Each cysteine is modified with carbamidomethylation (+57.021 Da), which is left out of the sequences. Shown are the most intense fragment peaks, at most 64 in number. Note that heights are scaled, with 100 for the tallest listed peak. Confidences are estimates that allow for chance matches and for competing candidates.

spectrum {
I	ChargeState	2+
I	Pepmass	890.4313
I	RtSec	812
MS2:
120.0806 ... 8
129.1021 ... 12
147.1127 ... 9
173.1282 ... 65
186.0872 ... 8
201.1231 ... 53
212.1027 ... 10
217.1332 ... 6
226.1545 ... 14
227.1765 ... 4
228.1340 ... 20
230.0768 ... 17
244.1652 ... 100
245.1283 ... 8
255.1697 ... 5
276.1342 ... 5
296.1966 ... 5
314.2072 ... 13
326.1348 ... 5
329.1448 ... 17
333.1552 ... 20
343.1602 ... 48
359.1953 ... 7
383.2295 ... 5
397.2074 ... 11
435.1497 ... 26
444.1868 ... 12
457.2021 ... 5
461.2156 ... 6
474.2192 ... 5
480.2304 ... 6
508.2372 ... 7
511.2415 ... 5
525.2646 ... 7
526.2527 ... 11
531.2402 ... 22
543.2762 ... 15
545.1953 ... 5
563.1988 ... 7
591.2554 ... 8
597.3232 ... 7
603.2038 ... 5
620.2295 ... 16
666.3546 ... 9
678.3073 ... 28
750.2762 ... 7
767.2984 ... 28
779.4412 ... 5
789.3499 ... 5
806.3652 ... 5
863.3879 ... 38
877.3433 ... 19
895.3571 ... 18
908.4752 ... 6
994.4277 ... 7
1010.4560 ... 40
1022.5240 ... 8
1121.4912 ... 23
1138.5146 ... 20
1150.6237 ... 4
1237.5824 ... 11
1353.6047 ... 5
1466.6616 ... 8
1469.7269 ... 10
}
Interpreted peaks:
| m/z | ion |
|---|---|
| 120.0806 | imm(F) |
| 129.1021 | y(1)-H2O |
| 147.1127 | y(1) |
| 173.1282 | a(2) |
| 186.0872 | int. GQ |
| 201.1231 | b(2) |
| 226.1545 | y(2)-H2O |
| 227.1765 | int. LL |
| 228.1340 | int. LN |
| 230.0768 | int. ND |
| 244.1652 | y(2) |
| 276.1342 | int. QF |
| 296.1966 | b(3)-H2O |
| 314.2072 | b(3) |
| 329.1448 | int. NDV |
| 333.1552 | int. QFG |
| 343.1602 | int. LND |
| 359.1953 | y(3) |
| 435.1497 | int. FGDD |
| 457.2021 | int. NDVQ |
| 461.2156 | int. QFGQ |
| 474.2192 | y(4) |
| 525.2646 | b(5)-H2O |
| 526.2527 | b(5)-NH3 |
| 531.2402 | y(5) |
| 543.2762 | b(5) |
| 678.3073 | y(6) |
| 806.3652 | y(7) |
| 863.3879 | y(8) |
| 1010.4560 | y(9) |
| 1121.4912 | y(10)-NH3 |
| 1138.5146 | y(10) |
| 1237.5824 | y(11) |
| 1466.6616 | y(13) |
Top candidate: SLLNDVQFGQFGDDPK, 0.99
Mods: none
Chemical formula: C79H118N20O27
Theoretical neutral mass: 1778.8475 Da
Explained intensity: 73%
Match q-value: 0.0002
Observed mass: 1778.848 Da
Residues the ladder does not order: S1-L2, N4-D5

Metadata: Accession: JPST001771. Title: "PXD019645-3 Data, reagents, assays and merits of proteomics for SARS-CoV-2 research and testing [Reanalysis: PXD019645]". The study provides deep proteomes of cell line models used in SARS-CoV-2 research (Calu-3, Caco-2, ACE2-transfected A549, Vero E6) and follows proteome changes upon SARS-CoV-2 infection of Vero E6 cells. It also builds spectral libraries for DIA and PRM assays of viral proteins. The protease here was trypsin. The experiment used Orbitrap Fusion Lumos as its mass spectrometer.